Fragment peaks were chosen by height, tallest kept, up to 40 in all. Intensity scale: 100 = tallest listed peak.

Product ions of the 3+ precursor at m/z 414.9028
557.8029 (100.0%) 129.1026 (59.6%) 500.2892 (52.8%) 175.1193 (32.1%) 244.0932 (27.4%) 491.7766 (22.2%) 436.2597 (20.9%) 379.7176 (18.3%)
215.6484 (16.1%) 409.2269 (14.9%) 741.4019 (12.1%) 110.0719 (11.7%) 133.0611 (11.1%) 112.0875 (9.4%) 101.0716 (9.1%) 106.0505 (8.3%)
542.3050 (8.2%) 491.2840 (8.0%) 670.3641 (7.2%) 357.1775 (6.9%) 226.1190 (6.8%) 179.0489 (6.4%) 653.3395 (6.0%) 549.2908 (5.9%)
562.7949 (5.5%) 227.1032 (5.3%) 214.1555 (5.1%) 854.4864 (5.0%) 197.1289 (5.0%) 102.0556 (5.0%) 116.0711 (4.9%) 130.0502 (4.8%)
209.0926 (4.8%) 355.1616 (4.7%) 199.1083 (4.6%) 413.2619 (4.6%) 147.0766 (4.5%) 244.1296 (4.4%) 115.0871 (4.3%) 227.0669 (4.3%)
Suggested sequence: KDQLAQEVRR [99%]
Modifications: none
Chemical formula: C51H91N19O17
Monoisotopic mass: 1241.6840 Da
Error: +2.0 ppm
Share of listed intensity explained: 73%
Cleavages seen: 6 of 9
Neutral mass: 1241.687 Da
Peptide ends: one end was not made by the enzyme
Order not fixed by the main ion series: A5-E7, V8-R9
Ion assignments: 101.0716 is imm(Q), 102.0556 is imm(E), 112.0875 is imm(R-NH3), 175.1193 is y1, 215.6484 is y3^2+, 226.1190 is b2-H2O, 227.1032 is b2-NH3, 244.0932 is internal-DQ, 244.1296 is b2, 355.1616 is b3-NH3, 357.1775 is internal-DQL, 379.7176 is y6^2+, 409.2269 is prec-NH3^3+, 413.2619 is y3-NH3, 436.2597 is y7^2+, 491.2840 is y8-H2O^2+, 491.7766 is y8-NH3^2+, 500.2892 is y8^2+, 542.3050 is y4-NH3, 549.2908 is y9-NH3^2+, 557.8029 is y9^2+, 670.3641 is y5-NH3, 741.4019 is y6-NH3, 854.4864 is y7-NH3

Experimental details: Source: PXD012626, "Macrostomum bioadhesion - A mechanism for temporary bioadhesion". The sample was prepared from Macrostomum lignano. Experimental condition: strain: DV1; material: tail tissue; extract: deglycosylated. Peptides were generated by digestion with Lys-N. Spectra were recorded on Q Exactive using HCD fragmentation.